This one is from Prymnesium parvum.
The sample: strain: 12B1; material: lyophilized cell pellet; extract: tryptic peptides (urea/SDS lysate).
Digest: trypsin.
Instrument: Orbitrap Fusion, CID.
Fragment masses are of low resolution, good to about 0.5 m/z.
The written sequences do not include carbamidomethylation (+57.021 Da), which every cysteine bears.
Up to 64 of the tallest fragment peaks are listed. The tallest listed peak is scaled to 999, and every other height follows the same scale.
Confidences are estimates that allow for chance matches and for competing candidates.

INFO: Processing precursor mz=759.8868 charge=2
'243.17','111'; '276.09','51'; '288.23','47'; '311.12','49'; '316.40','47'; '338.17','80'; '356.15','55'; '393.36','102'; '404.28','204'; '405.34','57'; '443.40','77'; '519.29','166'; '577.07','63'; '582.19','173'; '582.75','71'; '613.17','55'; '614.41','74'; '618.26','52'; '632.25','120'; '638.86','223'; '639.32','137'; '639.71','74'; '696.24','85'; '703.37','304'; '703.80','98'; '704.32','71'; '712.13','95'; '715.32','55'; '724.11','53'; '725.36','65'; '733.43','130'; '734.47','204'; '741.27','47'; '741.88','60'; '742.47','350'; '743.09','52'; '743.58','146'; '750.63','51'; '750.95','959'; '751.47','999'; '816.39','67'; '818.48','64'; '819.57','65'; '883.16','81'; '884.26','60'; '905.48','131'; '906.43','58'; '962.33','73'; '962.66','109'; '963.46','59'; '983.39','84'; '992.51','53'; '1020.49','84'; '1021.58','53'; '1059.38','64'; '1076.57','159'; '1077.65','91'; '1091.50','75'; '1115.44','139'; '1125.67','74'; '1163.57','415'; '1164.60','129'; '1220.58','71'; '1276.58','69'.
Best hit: ELISNGSDALDKTR
Confidence: firm
Also possible: nothing close
Chemical formula: C62H107N19O25; Matched intensity: 50%; Bonds covered: 11 of 13; Protein: Histidine kinase/HSP90-like ATPase domain-containing protein (AB1Y20_016656, A0AB34ICA3); Organism: Prymnesium parvum; Precursor neutral mass: 1517.759 Da; Order taken from the database: E1-L2, T13-R14
Annotated peaks: b2 243.17, y2 276.09, b3-H2O 338.17, b3 356.15, y3 404.28, y3 13C 405.34, b4 443.40, y4 519.29, y11++ 582.19, y5 632.25, y12++ 638.86, y6 703.37, prec-H2O++ 750.95, b8 816.39, y7 818.48, y8 905.48, y8 13C 906.43, y9 962.66, b10-NH3 983.39, y10 1076.57, y10 13C 1077.65, b11 1115.44, y11 1163.57, y11 13C 1164.60, y12 1276.58